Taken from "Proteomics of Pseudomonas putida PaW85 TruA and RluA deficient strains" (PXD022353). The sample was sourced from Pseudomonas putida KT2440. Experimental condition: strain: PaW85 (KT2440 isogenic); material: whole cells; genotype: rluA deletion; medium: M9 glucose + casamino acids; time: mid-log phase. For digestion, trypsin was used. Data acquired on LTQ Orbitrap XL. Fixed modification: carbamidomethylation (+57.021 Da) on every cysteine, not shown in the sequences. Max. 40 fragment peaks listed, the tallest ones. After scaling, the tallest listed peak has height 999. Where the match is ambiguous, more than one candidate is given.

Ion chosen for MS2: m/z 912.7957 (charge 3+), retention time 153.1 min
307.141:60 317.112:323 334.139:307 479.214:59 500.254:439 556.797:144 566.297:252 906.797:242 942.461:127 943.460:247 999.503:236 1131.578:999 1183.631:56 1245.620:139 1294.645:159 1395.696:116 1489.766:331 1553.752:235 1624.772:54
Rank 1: TNRMPLGSAALAGTTYPIDRELTCK (fairly high)
Intensity explained: 66% | Cleavages seen: 7 of 24 | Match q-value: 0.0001 | Observed mass: 2735.365 Da
Assignments:
307.141 60 y2
317.112 323 none
334.139 307 none
479.214 59 none
500.254 439 b10^2+
556.797 144 b11^2+
566.297 252 y9^2+
906.797 242 p-18^3+
942.461 127 none
943.460 247 none
999.503 236 b10
1131.578 999 y9
1183.631 56 b12
1245.620 139 none
1294.645 159 y10
1395.696 116 y11
1489.766 331 none
1553.752 235 y13
1624.772 54 y14